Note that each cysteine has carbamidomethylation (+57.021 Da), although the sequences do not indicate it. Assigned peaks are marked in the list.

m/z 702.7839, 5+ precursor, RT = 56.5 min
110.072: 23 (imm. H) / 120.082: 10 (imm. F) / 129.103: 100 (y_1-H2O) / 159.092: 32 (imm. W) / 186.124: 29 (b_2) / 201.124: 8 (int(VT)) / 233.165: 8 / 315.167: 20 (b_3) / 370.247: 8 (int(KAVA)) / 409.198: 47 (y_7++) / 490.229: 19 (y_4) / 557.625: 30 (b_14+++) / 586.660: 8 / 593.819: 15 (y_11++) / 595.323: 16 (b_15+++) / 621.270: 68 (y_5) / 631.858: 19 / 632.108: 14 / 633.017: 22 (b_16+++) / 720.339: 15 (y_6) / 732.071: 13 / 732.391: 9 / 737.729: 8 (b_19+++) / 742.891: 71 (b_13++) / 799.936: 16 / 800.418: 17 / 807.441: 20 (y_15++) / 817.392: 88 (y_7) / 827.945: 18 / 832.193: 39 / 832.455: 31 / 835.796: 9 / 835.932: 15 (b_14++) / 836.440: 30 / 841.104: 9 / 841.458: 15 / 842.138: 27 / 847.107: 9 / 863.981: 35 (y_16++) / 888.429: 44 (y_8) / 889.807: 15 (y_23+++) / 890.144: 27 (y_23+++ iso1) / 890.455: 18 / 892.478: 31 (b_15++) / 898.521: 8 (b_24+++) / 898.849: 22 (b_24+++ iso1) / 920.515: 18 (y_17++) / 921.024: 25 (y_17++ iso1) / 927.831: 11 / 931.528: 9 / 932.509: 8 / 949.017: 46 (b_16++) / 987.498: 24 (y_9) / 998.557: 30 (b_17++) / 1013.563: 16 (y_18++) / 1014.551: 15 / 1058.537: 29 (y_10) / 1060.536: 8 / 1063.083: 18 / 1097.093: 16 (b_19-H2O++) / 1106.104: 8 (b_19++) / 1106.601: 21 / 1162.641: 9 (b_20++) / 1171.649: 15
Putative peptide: GKEVTSKLFDEIHWIIVQSLKAVAPVMNNDK
Confidence: high
Also possible: -
Formula: C159H257N41O46S; Precursor error: +2.3 ppm; Backbone bonds with an ion: 17 of 30; Source protein: Polyglutamylase complex subunit TTLL1 (TTLL1, O95922); Measured neutral mass: 3508.883 Da

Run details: Sample species: Homo sapiens. Peptides were produced with trypsin as the protease. Note that fragmentation was by HCD.